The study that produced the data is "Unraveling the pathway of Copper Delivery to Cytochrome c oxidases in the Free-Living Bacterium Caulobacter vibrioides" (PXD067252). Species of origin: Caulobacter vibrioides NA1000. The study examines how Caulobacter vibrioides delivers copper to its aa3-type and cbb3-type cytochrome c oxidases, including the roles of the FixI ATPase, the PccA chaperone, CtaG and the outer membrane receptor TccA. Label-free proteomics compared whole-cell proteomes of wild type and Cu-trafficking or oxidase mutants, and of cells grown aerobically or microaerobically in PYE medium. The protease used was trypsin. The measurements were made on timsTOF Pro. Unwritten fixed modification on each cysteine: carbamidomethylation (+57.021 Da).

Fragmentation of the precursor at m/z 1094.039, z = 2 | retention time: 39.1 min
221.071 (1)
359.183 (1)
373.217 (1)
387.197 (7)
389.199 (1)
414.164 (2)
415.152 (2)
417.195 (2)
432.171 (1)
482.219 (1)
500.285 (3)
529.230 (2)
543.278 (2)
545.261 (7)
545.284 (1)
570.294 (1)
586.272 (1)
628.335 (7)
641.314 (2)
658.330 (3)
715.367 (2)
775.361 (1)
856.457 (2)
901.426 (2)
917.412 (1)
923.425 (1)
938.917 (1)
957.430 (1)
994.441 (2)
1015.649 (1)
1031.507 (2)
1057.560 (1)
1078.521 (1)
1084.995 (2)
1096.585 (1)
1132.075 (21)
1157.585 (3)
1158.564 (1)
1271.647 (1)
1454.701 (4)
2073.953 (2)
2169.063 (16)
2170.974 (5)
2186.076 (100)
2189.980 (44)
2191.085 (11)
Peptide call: QSSEIIGDSITAEDIGALPDR (prob. 99%)
Monoisotopic mass: 2186.0703 Da
Matched intensity: 17%
Backbone bonds with an ion: 10 of 20
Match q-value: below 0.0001
Protein: TonB-dependent receptor (CCNA_02895, A0A0H3CBQ7)
Protein's organism: Caulobacter vibrioides
Precursor neutral mass: 2186.063 Da
Order taken from the database: Q1-E4, D8-S9, T11-E13, D14-I15, G16-A17, P19-R21
Annotated peaks: 387.20 [y3]; 414.16 [b4-18]; 415.15 [b4-17]; 432.17 [b4]; 500.29 [y4]; 545.26 [b5]; 570.29 [y11-18^2]; 628.34 [y6]; 641.31 [b6-17]; 658.33 [b6]; 715.37 [b7]; 856.46 [y8]; 917.41 [b9]; 1157.59 [y11]; 1454.70 [y14-18]